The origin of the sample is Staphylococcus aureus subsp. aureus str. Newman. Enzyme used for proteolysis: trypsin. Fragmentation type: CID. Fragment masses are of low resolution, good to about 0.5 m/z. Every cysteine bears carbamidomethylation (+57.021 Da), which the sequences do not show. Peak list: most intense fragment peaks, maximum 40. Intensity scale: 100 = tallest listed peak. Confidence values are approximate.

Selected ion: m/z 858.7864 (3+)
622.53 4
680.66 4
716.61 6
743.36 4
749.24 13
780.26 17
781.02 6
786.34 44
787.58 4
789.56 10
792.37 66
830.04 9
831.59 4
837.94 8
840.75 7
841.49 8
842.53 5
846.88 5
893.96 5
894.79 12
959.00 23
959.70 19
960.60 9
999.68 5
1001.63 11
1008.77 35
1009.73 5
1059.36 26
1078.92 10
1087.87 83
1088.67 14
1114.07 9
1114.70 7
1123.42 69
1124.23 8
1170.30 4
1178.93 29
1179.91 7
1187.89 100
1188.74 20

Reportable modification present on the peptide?
Yes - a heavy SILAC label on R14, a heavy SILAC label on K15 and a heavy SILAC label on K24.

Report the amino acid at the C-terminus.
K (lysine).

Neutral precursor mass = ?
The calculation (m/z − 1.00728) × 3 returns 2573.337 Da.

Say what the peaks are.
789.56	y7
1001.63	y9 +PD
716.61	y13^2+
837.94	y15^2+ +NE
894.79	y16^2+ +I
959.00	y17^2+ +E
1008.77	y18^2+ +V
1059.36	y19^2+ +T
1087.87	y20^2+ +G
1123.42	y21^2+ +A
749.24	y21^3+
1187.89	y22^2+ +E
792.37	y22^3+
830.04	y23^3+ +I
999.68	y18-H2O^2+
1114.07	y21-H2O^2+

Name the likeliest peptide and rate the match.
SIEAGTVEINEAGR[Label:13C(6)15N(4)]K[Label:13C(6)15N(2)]PDLPFGGYK[Label:13C(6)15N(2)] (99%)

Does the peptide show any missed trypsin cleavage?
The peptide contains none.

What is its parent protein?
Putative aldehyde dehydrogenase (SAV2122, Q99SD6), residues 425 to 448.

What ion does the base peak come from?
It is y22^2+ at m/z 1187.89: the last 22 residues (EAGTVEINEAGRKPDLPFGGYK), charge 2+.